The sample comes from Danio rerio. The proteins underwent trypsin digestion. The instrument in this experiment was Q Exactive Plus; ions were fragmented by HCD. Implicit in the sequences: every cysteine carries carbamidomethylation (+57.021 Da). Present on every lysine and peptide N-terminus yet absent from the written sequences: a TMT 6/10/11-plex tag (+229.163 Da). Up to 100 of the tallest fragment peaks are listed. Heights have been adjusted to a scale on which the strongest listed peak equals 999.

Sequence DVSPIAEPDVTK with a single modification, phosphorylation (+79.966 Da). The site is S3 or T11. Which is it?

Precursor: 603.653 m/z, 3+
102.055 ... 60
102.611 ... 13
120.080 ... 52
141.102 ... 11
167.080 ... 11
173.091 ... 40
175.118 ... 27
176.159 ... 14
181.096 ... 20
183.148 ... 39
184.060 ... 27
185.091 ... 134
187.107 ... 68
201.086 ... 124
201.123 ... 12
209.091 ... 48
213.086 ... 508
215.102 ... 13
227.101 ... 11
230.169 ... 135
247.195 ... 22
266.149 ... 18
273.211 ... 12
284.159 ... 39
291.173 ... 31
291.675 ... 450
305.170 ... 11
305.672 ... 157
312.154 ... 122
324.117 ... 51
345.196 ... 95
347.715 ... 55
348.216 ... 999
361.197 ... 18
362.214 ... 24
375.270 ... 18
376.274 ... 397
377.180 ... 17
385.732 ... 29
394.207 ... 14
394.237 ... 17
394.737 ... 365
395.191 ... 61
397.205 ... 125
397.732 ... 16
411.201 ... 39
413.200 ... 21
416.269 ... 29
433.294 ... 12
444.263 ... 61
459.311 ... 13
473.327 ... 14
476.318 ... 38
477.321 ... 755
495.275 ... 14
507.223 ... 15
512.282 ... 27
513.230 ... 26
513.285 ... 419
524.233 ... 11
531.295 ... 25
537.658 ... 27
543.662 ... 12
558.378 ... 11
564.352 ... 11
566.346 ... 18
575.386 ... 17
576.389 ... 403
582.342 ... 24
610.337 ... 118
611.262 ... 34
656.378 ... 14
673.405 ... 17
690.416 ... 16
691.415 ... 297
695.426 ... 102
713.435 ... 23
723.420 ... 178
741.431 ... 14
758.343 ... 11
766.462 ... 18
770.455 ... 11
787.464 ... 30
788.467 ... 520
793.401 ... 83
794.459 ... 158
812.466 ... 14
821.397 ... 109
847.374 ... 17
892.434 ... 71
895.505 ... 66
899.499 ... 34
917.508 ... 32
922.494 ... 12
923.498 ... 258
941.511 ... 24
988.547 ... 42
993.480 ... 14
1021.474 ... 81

y2 at 477.321, y3 at 576.389 and y5 at 788.467 can be explained by S3 but not by T11. Assigned site S3: DVS(ph)PIAEPDVTK.

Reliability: 0.99
Annotated peaks: 102.055 = immonium E; 173.091 = int(AE-CO); 185.091 = int(PD-CO); 187.107 = int(DV-CO); 201.086 = int(AE); 201.123 = int(VT); 209.091 = int(EP-H2O); 213.086 = int(PD); 215.102 = int(DV); 227.101 = int(EP); 230.169 = cleaved tag; 312.154 = int(PDV); 345.196 = b1; 376.274 = y1; 385.732 = y5-H2O^2; 394.737 = y5^2; 413.200 = int(PDVT); 416.269 = a2; 444.263 = b2; 459.311 = y2-H2O; 477.321 = y2; 513.285 = b3-H3PO4; 558.378 = y3-H2O; 576.389 = y3; 610.337 = b4-H3PO4; 611.262 = b3; 673.405 = y4-H2O; 691.415 = y4; 723.420 = b5-H3PO4; 770.455 = y5-H2O; 788.467 = y5; 793.401 = a5; 794.459 = b6-H3PO4; 821.397 = b5; 892.434 = b6; 899.499 = y6-H2O; 917.508 = y6; 923.498 = b7-H3PO4; 988.547 = y7; 993.480 = a7; 1021.474 = b7